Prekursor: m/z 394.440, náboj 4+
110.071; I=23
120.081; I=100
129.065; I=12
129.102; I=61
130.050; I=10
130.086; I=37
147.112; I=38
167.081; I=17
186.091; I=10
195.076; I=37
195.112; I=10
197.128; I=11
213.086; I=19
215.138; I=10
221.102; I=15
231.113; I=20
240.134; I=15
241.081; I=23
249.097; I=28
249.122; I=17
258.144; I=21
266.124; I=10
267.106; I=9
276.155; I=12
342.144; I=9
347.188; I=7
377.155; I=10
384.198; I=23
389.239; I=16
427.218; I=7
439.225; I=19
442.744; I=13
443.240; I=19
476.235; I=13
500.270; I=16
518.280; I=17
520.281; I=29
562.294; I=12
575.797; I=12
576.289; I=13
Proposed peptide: EEFEHQQKELEK picked at isotope +1 (confidence 0.85)
Elemental formula: C68H104N18O25 | Calculated mass: 1572.7420 Da | Matched intensity: 65% | Species: Homo sapiens | Neutral mass: 1573.731 Da (M+1 peak) | Residues whose order the peaks leave open: F3-E4, H5-K8
Annotated peaks: 120.081: imm F | 129.102: y1-H2O | 147.112: y1 | 130.086: y1-NH3 | 520.281: y8++ | 249.097: int(EH-H2O) | 110.071: imm H | 241.081: b2-H2O | 258.144: y2-H2O | 439.225: y10+++ | 443.240: y7-NH3++ | 518.280: y4 | 389.239: y3 | 500.270: y4-H2O | 576.289: y9-NH3++ | 442.744: y7-H2O++ | 276.155: y2 | 575.797: y9-H2O++ | 266.124: int(HQ) | 267.106: int(EH) | 347.188: y8+++

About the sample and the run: The sample was sourced from Homo sapiens. Enzyme used for proteolysis: trypsin. These are HCD spectra.